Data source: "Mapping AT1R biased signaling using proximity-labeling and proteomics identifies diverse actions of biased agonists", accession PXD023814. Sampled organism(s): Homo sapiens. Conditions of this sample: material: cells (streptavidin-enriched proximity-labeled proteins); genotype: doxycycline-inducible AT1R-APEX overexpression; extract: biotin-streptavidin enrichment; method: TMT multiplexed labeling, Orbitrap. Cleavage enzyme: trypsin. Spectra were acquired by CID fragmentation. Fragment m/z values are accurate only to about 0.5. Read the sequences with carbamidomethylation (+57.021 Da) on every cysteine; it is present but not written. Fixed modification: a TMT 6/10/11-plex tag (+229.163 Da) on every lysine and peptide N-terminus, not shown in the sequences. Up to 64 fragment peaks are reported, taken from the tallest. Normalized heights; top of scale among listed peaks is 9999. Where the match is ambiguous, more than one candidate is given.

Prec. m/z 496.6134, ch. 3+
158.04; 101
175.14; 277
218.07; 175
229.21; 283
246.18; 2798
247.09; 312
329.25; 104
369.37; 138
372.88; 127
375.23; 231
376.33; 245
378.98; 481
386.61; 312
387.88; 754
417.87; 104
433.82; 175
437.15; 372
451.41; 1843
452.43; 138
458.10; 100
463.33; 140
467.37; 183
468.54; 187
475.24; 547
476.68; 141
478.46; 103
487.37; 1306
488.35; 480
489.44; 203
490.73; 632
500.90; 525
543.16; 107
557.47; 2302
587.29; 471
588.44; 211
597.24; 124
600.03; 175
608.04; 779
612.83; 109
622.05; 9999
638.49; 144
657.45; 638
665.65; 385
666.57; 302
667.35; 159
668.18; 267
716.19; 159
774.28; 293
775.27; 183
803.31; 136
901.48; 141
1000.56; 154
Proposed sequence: RPMASEVLEAR
Est. probability: 99%
Alternatives: none close
Mods: only the fixed ones
Molecular formula: C60[13C]4H111N18[15N]O19S
Monoisotopic mass: 1486.8129 Da
Explained intensity: 65%
Cleavages seen: 5 of 10
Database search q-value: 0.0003
Protein match: Phosphatidylinositol 4-phosphate 5-kinase type-1 alpha (PIP5K1A, Q99755)
Taxon: Homo sapiens
Explained peaks:
175.14,y1
229.21,y2-NH3
246.18,y2
375.23,y3
451.41,b6²⁺
490.73,prec-H2O³⁺
500.90,b7²⁺
557.47,b8²⁺
587.29,y5
588.44,y5 isotope
622.05,b9²⁺
901.48,b6
1000.56,b7